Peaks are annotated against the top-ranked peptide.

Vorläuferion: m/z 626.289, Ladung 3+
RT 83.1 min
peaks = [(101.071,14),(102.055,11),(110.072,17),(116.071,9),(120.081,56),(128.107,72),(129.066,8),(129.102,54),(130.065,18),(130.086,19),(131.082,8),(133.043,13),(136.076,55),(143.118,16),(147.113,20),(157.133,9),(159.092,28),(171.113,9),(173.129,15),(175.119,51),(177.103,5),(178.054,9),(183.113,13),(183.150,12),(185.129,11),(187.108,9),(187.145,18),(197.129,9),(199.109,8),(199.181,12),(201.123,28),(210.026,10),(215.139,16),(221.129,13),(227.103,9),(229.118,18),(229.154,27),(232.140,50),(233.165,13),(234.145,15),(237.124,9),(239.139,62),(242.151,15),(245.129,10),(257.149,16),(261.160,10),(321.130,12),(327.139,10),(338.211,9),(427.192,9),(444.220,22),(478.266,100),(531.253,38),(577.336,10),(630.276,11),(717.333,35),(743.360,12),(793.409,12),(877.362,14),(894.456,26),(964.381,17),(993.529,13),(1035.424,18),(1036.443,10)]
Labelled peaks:
y1 +R 175.119
y2 +G 232.140
y4 +PD 444.220
y5 +S 531.253
y6 +W 717.333
y7 +C(cam) 877.362
y9 +AS 1035.424
b2 +ID 229.118
b7 630.276
b8 +L 743.360
y4-NH3 427.192
a2 201.123
internal AGL 242.151
immonium E 102.055
immonium C(cam) 133.043
immonium W 159.092
Interpretation: IDEGSAGLVASC(cam)WSPDGR
Probability: 99%
Not ruled out: none close
Share of listed intensity explained: 29%
Backbone bonds with an ion: 10 of 17
Protein match: WD repeat-containing protein WRAP73 (WRAP73, Q9P2S5)
Location: 87-104
Species: Homo sapiens
Measured neutral mass: 1875.845 Da

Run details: organism=Homo sapiens. The protease here was trypsin. Note that fragmentation was by HCD.